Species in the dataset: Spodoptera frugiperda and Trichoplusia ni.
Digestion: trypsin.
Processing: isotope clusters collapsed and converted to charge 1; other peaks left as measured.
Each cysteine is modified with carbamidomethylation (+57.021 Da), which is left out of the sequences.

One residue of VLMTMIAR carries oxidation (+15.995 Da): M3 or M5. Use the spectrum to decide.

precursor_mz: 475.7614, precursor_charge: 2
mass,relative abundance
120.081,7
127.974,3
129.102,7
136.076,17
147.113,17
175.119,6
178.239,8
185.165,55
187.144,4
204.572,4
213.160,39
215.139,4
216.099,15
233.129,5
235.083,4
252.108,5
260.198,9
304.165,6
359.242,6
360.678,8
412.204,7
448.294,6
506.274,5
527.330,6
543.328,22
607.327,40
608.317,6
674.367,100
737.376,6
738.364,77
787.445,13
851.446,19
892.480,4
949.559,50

It is on M5, making the peptide VLMTM(ox)IAR. y(5)++ at 304.165, y(4)+ at 506.274 and y(5)+ at 607.327: consistent with M5, not with M3.

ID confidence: 99%
Peak identities: 175.119 is y(1)+, 359.242 is y(3)+, 506.274 is y(4)+, 607.327 is y(5)+, 304.165 is y(5)++, 738.364 is y(6)+, 851.446 is y(7)+, 213.160 is b(2)+, 543.328 is y(5)-CH4SO+, 674.367 is y(6)-CH4SO+, 360.678 is y(6)-H2O++, 787.445 is y(7)-CH4SO+, 185.165 is a(2)+